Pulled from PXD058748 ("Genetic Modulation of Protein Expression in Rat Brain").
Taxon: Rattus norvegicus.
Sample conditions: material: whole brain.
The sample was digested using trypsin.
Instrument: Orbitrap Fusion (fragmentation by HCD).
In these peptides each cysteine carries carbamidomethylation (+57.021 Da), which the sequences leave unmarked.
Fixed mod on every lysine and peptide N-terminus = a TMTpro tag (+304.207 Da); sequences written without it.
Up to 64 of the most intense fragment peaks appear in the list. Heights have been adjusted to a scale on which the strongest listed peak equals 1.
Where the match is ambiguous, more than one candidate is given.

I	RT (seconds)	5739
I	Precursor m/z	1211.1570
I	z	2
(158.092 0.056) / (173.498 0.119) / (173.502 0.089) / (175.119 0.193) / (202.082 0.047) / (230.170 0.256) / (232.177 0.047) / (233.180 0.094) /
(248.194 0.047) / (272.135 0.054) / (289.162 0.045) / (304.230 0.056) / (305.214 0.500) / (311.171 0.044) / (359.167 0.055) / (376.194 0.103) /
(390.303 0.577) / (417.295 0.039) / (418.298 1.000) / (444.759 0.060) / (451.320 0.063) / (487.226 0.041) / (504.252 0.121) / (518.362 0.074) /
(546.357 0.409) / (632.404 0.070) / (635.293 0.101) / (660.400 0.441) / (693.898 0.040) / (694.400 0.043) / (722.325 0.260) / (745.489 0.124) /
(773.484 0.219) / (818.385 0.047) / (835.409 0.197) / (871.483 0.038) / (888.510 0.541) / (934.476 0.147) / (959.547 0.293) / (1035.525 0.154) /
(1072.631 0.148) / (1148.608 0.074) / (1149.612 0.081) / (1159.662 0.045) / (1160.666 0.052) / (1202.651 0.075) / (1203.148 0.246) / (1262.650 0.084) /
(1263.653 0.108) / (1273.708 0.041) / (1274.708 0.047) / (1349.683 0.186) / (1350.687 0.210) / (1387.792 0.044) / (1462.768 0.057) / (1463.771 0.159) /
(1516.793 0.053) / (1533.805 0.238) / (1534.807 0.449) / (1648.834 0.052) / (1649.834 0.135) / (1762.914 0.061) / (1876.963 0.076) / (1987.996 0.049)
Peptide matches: {"LQNLDALSNLTVLSMQSNR": 0.99}
Modified residues: only the fixed ones; Chemical formula: C96[13C]7H178N28[15N]2O34S; Error: -1.0 ppm; Matched intensity: 77%; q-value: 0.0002
Fragment ions:
418.30: b1
390.30: a1
888.51: b5
305.21: tag ion
660.40: b3
546.36: b2
959.55: b6
722.33: y6
1533.81: y14
773.48: b4
1350.69: y12 iso1
835.41: y7
175.12: y1
1349.68: y12
1035.53: y9
1072.63: b7
934.48: y8
745.49: a4
504.25: y4
1263.65: y11 iso1
376.19: y3
635.29: y5
1262.65: y11
1149.61: y10 iso1
1202.65: prec-NH3++
1148.61: y10
518.36: a2
632.40: a3
1462.77: y13
158.09: y1-NH3
359.17: y3-NH3
272.14: y2-NH3
1648.83: y15
1160.67: b8 iso1
202.08: internal SN
1274.71: b9 iso1
818.39: y7-NH3
1159.66: b8
289.16: y2
1273.71: b9
487.23: y4-NH3
871.48: b5-NH3